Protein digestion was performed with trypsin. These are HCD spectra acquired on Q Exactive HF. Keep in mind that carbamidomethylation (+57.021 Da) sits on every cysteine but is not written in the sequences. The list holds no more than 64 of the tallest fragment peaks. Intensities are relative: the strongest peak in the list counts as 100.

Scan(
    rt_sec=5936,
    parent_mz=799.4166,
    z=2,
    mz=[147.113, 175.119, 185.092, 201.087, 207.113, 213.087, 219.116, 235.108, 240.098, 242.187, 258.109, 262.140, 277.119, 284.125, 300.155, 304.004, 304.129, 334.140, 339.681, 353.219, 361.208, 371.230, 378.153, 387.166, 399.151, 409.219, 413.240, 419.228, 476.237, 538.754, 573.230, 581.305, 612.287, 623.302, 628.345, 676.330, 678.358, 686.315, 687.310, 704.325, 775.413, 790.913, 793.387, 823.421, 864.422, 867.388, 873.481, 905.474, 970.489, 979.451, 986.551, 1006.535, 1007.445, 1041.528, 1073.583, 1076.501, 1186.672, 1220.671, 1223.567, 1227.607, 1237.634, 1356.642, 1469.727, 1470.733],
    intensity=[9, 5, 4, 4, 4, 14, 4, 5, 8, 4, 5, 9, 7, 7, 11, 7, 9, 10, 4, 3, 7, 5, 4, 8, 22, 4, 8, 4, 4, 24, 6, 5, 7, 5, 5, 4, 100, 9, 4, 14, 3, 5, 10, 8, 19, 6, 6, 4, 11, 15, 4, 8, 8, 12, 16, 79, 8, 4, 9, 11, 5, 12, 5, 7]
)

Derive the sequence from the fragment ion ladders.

Charge 2+ and m/z 799.4166 put the neutral mass of the precursor at 1596.819 Da.

y series from the C-terminal end, starting value H2O + H+ (19.018):
y1 147.113: +128.095 = K
y2 262.140: +115.027 = D
y3 361.208: +99.068 = V
y4 476.237: +115.029 = D
y5 623.302: +147.065 = F
y7 823.421: +200.119 = a gap (could be L/I + S, or T + V, in either order)
y8 970.489: +147.068 = F
y9 1041.528: +71.039 = A
y10 1227.607: +186.079 = W
y11 1356.642: +129.035 = E
y12 1469.727: +113.085 = L/I
Last y ion to whole peptide (MH+): 128.10 = K

Reading the b ions from the N-terminus, with a proton (1.007) as the start:
b2 242.187: +241.180 = a gap (could be K + L/I, in either order)
b3 371.230: +129.043 = E
b5 628.345: +257.115 = a gap (could be A + W, or E + Q, in either order)
b6 775.413: +147.068 = F
b? 1237.634: +462.221 = a gap that this step does not resolve
From the final b ion to the full peptide (MH+, water subtracted): 342.18 = a gap (could be R + W, in either order)

That gives KLEWAF<200.119>FDVDK; these steps do not settle the rest. L is written for L/I.

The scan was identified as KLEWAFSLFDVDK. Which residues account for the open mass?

The gap of 200.119 is SL, calculated 200.116.
Its calculated mass is 1596.819 Da, and the precursor gives 1596.819.

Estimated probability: 0.99
Interpreted peaks:
147.113: y1
262.140: y2
361.208: y3
476.237: y4
623.302: y5
823.421: y7
970.489: y8
1041.528: y9
1227.607: y10
1356.642: y11
1469.727: y12
242.187: b2
371.230: b3
628.345: b5
775.413: b6
1237.634: b10
353.219: b3-H2O
790.913: p-NH3(2+)
1470.733: y12+i
Further peaks fit a co-eluting peptide: EQFEGIYASFFPDADPTAYAR, 3+, precursor 799.04. Ions: y1 175.119, b2 258.109, y3 409.219, y5 581.305, y6 678.358, b6 704.325, y7 793.387, y8 864.422, b7 867.388, y9 979.451, y10 1076.501, y11 1223.567